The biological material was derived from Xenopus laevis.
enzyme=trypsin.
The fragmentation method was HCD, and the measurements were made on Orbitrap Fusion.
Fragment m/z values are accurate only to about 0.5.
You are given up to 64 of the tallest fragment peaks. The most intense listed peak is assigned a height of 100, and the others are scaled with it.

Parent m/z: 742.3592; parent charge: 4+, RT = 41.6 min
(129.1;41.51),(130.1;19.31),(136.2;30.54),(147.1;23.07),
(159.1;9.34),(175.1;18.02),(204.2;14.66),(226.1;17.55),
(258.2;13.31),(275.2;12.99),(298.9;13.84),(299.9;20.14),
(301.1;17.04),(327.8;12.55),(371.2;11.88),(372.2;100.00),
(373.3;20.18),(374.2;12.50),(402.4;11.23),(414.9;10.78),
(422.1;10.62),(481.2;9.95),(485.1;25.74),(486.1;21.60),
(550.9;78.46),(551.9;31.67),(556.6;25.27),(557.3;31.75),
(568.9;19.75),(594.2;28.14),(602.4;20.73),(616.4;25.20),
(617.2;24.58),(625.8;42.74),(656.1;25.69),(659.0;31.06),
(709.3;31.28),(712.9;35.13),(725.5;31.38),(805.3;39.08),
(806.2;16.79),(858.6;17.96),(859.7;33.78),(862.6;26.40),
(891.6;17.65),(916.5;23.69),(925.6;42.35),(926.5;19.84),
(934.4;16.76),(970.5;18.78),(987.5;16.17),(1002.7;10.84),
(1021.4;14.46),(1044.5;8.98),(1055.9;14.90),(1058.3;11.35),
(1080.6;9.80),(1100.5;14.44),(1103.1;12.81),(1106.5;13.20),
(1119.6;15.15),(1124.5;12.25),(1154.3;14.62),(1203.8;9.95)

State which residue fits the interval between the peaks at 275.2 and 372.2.
A residue mass of 97.1, that of proline (P), matches the observed gap of 97.0.

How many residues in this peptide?
29 residues in total.

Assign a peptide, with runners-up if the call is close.
GRGGPPSQFHDSSNGQNGSLQEIMIPAGK
Posterior probability: 0.99
Other candidates: none in contention

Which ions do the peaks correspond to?
147.1,y1
204.2,y2
275.2,y3
372.2,y4
616.4,y6
858.6,y8
136.2,b3^2
1021.4,b10
568.9,b11^2
712.9,b14^2
805.3,b16^2
862.6,b17^2
934.4,b19^2
1119.6,b22^2
129.1,y1-H2O
258.2,y3-NH3
925.6,b19-H2O^2
373.3,y4 isotope

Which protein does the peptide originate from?
KH-type splicing regulatory protein L homeolog precursor (khsrp.L, A0A8J0QDG6), residues 222 to 250; number of other genes with the same peptide: 2.

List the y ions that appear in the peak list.
y1, y2, y3, y4, y6 and y8.